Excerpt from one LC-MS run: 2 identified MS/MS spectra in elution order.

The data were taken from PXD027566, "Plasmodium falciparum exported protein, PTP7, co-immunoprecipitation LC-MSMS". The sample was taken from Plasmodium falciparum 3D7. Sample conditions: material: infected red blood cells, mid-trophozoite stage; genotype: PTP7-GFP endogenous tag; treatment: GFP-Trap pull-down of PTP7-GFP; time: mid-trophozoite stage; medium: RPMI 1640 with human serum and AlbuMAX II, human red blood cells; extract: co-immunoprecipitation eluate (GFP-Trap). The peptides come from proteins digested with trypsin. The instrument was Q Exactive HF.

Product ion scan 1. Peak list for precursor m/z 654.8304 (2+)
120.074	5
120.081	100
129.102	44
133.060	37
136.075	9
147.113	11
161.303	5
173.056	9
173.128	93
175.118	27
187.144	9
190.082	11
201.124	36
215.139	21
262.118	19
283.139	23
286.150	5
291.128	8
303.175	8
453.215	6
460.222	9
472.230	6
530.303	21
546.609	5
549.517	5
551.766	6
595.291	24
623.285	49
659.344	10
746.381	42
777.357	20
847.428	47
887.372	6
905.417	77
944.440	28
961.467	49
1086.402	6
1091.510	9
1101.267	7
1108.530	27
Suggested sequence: SLFNTSENIQR [0.99]
Elemental formula: C55H89N17O20
Theoretical neutral mass: 1307.6470 Da
Intensity explained: 56%
Cleavages seen: 8 of 10
Protein match: EMP1-trafficking protein (PF3D7_0731100, Q8IBF1)
Protein positions: 305-315
Neutral mass: 1307.646 Da
Peak annotations: 175.12 is y1; 303.18 is y2; 530.30 is y4; 659.34 is y5; 746.38 is y6; 847.43 is y7; 961.47 is y8; 1108.53 is y9; 201.12 is b2; 286.15 is y2-NH3; 944.44 is y8-NH3; 472.23 is y8-H2O 2+; 1091.51 is y9-NH3; 173.13 is a2; 262.12 is FN internal; 120.08 is immonium F

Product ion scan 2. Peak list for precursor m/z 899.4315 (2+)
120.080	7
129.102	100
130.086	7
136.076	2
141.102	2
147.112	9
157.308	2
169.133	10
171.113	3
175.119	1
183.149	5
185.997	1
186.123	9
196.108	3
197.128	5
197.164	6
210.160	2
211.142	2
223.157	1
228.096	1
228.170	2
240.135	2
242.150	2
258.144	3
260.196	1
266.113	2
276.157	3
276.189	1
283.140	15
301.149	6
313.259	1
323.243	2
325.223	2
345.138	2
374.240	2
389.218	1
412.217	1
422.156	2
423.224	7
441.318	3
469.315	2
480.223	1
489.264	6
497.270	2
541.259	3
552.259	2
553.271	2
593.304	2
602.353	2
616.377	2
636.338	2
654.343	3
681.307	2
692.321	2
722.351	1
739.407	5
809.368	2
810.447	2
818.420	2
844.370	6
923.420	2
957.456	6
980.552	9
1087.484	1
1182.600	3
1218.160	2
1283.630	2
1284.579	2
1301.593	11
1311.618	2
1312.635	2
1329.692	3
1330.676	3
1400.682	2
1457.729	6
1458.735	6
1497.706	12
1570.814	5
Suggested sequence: DGKPVSQELYEEFEK [0.99]
Elemental formula: C80H120N18O29
Theoretical neutral mass: 1796.8469 Da
Intensity explained: 58%
Cleavages seen: 9 of 14
Protein match: ATP synthase subunit epsilon, mitochondrial, putative (PF3D7_0715500, Q8IBU5)
Protein positions: 47-61
Neutral mass: 1796.848 Da
Peak annotations: 147.11 is y1; 276.16 is y2; 423.22 is y3; 552.26 is y4; 681.31 is y5; 844.37 is y6; 957.46 is y7; 1301.59 is y10; 1497.71 is y12; 301.15 is b3; 497.27 is b5; 129.10 is y1-H2O; 130.09 is y1-NH3; 258.14 is y2-H2O; 692.32 is y11-NH3 2+; 283.14 is b3-H2O; 325.22 is KPV internal; 345.14 is SQE internal; 412.22 is PVSQ internal; 422.16 is YEE internal; 541.26 is PVSQE internal; 654.34 is PVSQEL internal; 120.08 is immonium F; 136.08 is immonium Y